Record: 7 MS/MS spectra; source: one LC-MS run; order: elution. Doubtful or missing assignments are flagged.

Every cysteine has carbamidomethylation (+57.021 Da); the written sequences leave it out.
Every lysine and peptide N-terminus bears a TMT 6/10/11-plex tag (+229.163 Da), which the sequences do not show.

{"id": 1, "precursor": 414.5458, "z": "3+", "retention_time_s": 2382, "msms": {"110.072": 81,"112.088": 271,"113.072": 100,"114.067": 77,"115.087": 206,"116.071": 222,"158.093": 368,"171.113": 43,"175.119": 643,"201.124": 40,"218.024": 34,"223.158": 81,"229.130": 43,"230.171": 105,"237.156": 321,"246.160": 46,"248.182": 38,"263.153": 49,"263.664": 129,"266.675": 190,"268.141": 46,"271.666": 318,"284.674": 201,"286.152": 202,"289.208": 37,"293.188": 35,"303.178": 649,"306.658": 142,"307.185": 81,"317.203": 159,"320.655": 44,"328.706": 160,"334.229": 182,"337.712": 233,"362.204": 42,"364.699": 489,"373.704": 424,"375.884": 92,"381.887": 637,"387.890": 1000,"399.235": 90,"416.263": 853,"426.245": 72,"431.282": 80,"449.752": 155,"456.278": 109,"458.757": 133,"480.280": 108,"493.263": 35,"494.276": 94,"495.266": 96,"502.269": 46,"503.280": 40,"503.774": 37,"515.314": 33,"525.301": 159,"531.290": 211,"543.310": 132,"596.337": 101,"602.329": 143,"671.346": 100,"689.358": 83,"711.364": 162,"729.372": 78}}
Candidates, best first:
* SRS(ph)ADIGAR (confident)
Chemical formula: C44[13C]4H86N16[15N]O19P
Protein's organism: Mus musculus
Precursor neutral mass: 1240.616 Da
Assigned peaks: 112.088 imm(R-NH3), 158.093 y1-NH3, 171.113 int IG, 175.119 y1, 229.130 y2-NH3, 230.171 tag ion, 237.156 b2^2+, 246.160 y2, 271.666 b3-H3PO4^2+, 286.152 y3-NH3, 289.208 a1, 303.178 y3, 307.185 b4-H3PO4^2+, 317.203 b1, 320.655 b3^2+, 364.699 b5-H3PO4^2+, 381.887 parent-H3PO4^3+, 399.235 y4-NH3, 416.263 y4, 449.752 b7-H3PO4^2+, 456.278 b2-NH3, 531.290 y5, 602.329 y6, 671.346 y7-H3PO4

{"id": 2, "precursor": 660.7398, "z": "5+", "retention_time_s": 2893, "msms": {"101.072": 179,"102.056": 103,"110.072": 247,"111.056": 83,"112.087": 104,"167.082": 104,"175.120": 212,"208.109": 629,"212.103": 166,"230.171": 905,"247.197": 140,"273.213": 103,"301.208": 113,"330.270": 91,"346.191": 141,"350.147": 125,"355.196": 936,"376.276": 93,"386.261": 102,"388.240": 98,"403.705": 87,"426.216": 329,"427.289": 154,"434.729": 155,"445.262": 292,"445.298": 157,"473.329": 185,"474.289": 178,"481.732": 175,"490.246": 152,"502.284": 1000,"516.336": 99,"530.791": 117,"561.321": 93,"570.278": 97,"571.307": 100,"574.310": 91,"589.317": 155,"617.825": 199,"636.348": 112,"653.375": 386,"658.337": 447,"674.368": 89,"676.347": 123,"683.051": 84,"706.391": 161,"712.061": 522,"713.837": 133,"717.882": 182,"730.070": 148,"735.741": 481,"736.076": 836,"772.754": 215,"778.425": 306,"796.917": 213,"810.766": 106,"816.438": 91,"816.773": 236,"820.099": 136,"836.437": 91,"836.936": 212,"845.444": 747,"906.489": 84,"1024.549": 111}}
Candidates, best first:
* ASGGSSPNQAS(ph)KPSASLSSHNRPPVQGR (possible)
* ASGGSS(ph)PNQASKPSASLSSHNRPPVQGR (possible)
Protein's organism: Mus musculus
Precursor neutral mass: 3298.663 Da
Assigned peaks (best match): 101.072 imm(Q), 110.072 imm(H), 112.087 imm(R-NH3), 175.120 y1, 230.171 tag ion, 273.213 a1, 301.208 b1, 388.240 b2, 445.262 b3, 474.289 a4, 502.284 b4, 530.791 y9^2+, 561.321 a5, 571.307 b5-H2O, 574.310 y10^2+, 589.317 b5, 617.825 y11^2+, 636.348 y6-NH3, 653.375 y6, 658.337 b6-H2O, 674.368 y12^2+, 676.347 b6, 683.051 y17^3+, 717.882 y13^2+, 796.917 y15^2+, 836.437 y16-H2O^2+, 836.936 y16-NH3^2+, 845.444 y16^2+, 906.489 y8-NH3

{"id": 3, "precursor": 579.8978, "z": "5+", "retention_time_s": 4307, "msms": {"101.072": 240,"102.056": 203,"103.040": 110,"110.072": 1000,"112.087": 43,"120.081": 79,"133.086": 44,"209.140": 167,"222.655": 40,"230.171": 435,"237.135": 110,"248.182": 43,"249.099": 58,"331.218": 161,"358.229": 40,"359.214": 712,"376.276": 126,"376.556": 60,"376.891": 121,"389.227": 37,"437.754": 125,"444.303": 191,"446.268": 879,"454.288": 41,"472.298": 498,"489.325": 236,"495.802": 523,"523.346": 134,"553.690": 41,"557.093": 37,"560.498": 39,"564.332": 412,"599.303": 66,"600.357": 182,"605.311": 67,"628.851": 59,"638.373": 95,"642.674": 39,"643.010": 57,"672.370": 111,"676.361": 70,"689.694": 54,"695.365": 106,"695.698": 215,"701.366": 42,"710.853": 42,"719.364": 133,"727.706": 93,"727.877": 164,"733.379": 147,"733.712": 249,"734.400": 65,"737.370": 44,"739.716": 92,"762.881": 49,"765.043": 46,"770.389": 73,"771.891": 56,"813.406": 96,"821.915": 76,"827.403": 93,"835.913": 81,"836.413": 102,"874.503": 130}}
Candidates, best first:
* EIQNGT(ph)LRESDSEHVPRDFK (possible)
* EIQNGTLRES(ph)DSEHVPRDFK (possible)
Protein's organism: Mus musculus
Precursor neutral mass: 2894.453 Da
Assigned peaks (best match): 101.072 imm(Q), 102.056 imm(E), 110.072 imm(H), 112.087 imm(R-NH3), 120.081 imm(F), 209.140 int HV-CO, 230.171 tag ion, 237.135 int HV, 331.218 a1, 359.214 b1, 376.276 y1, 376.556 y7^3+, 389.227 y4-NH3^2+, 437.754 y5-NH3^2+, 444.303 a2, 446.268 y5^2+, 454.288 b2-H2O, 472.298 b2, 495.802 y6^2+, 523.346 y2, 564.332 y7^2+, 600.357 b3, 628.851 y8^2+, 638.373 y3, 672.370 y9^2+, 727.877 b11-H3PO4^2+, 835.913 b13-H3PO4^2+, 836.413 b13-H3PO4^2+ 13C, 874.503 y5-NH3

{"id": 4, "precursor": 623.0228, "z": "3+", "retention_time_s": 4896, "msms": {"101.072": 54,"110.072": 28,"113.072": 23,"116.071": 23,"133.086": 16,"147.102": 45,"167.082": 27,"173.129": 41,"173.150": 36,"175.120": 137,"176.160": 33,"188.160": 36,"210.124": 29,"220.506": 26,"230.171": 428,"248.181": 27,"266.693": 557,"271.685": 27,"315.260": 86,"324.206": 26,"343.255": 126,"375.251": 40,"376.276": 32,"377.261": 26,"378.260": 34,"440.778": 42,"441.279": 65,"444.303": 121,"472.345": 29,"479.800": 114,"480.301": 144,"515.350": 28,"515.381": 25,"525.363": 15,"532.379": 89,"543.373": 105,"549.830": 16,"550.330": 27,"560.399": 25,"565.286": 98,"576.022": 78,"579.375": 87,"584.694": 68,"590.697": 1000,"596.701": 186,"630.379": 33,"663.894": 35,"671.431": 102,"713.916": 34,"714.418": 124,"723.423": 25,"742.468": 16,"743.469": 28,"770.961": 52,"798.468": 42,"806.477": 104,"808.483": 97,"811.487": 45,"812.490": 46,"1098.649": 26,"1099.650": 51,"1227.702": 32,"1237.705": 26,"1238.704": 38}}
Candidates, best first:
* ITVQAS(ph)PTLDKR (confident)
Chemical formula: C73[13C]8H142N19[15N]2O26P
Precursor neutral mass: 1866.047 Da
Assigned peaks: 101.072 imm(Q), 175.120 y1, 230.171 tag ion, 266.693 y2^2+, 315.260 a1, 324.206 y3^2+, 343.255 b1, 444.303 b2, 479.800 y6^2+, 515.350 y2-NH3, 515.381 a3, 525.363 b3-H2O, 532.379 y2, 543.373 b3, 549.830 y8-H3PO4^2+, 630.379 y3-NH3, 671.431 b4, 713.916 y11-H3PO4^2+, 742.468 b5, 743.469 y4-NH3, 811.487 b6-H3PO4, 812.490 b6-H3PO4 13C, 1098.649 y8-H3PO4, 1237.705 b10-H3PO4, 1238.704 b10-H3PO4 13C

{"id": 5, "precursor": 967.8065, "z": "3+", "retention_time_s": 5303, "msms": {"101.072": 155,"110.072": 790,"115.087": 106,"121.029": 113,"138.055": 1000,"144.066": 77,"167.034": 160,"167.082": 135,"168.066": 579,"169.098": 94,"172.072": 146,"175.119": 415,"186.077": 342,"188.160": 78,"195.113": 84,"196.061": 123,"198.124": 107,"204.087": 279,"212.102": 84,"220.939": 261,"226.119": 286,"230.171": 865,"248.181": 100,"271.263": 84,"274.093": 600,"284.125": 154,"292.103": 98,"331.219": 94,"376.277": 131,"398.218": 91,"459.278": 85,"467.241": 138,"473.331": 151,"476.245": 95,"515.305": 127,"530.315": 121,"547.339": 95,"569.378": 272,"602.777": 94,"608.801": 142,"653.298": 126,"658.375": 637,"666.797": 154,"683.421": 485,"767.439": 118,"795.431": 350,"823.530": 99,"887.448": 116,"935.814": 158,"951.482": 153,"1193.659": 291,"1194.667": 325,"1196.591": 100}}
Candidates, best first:
* TQAQHSS(ph)PGEMASSPQGLDNPALLR (possible)
* TQAQHS(ph)SPGEMASSPQGLDNPALLR (unlikely)
Protein's organism: Mus musculus
Precursor neutral mass: 2900.398 Da
Assigned peaks (best match): 101.072 imm(Q), 110.072 imm(H), 175.119 y1, 230.171 tag ion, 284.125 int PGE, 331.219 b1, 398.218 b5^2+, 459.278 b2, 476.245 b7-H3PO4^2+, 530.315 b3, 569.378 y5, 658.375 b4, 666.797 b10^2+, 683.421 y6, 767.439 a5, 795.431 b5, 951.482 b7-H3PO4, 1193.659 y11, 1194.667 y11 13C

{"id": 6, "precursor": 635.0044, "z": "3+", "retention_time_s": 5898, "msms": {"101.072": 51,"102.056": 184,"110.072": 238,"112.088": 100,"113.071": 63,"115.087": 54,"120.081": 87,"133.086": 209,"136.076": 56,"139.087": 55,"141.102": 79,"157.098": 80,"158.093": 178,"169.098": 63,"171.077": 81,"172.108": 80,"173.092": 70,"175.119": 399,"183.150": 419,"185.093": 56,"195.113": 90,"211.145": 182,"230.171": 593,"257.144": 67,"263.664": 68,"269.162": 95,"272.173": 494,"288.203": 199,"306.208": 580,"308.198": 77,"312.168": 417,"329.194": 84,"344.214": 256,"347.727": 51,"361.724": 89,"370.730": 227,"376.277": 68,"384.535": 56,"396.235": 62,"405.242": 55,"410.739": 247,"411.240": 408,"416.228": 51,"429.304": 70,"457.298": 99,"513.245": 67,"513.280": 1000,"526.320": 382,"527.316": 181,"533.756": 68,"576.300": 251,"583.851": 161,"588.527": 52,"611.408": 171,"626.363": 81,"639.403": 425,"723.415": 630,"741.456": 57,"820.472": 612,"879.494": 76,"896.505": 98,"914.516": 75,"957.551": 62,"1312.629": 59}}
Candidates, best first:
* NLS(ph)LTSSAPPLPSPGR (confident)
Chemical formula: C77[13C]4H137N21[15N]O28P
Protein's organism: Mus musculus
Precursor neutral mass: 1901.991 Da
Assigned peaks: 112.088 imm(R-NH3), 141.102 int AP-CO, 157.098 int PS-CO, 158.093 y1-NH3, 169.098 int AP, 175.119 y1, 183.150 int PL-CO, 185.093 int PS, 195.113 int PP, 211.145 int PL, 230.171 tag ion, 257.144 y5^2+, 308.198 int PPL, 312.168 y3-NH3, 329.194 y3, 344.214 b1, 410.739 y8^2+, 416.228 y4, 429.304 a2, 457.298 b2, 513.280 y5, 526.320 b3-H3PO4, 626.363 y6, 639.403 b4-H3PO4, 723.415 y7, 820.472 y8, 914.516 b7-H3PO4

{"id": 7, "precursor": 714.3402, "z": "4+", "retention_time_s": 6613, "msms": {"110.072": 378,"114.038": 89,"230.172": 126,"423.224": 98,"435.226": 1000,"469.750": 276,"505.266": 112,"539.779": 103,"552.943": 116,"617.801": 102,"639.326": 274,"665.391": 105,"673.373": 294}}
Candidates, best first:
* ETAAAHQASSS(ph)PPIDAATAEPYGFR (unlikely)
* ETAAAHQAS(ph)SSPPIDAATAEPYGFR (unlikely)
* ETAAAHQASS(ph)SPPIDAATAEPYGFR (unlikely)
* ETAAAHQASSSPPIDAAT(ph)AEPYGFR (unlikely)
Precursor neutral mass: 2853.332 Da
Assigned peaks (best match): 110.072 imm(H), 230.172 tag ion, 423.224 int PPID, 469.750 b7^2+, 505.266 b8^2+, 539.779 b9-H2O^2+, 639.326 y5, 673.373 b5

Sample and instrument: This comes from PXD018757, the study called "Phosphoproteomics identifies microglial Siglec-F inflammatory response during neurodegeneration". The sample is from Mus musculus. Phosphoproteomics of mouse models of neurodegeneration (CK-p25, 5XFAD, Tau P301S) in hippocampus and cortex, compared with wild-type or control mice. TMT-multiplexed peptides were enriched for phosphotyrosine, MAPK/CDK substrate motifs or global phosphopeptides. Recorded for this sample: method: TMT labelled, phosphopeptide enrichment, LC-MS/MS. Digestion of the proteins employed trypsin. Which fragmentation method? HCD.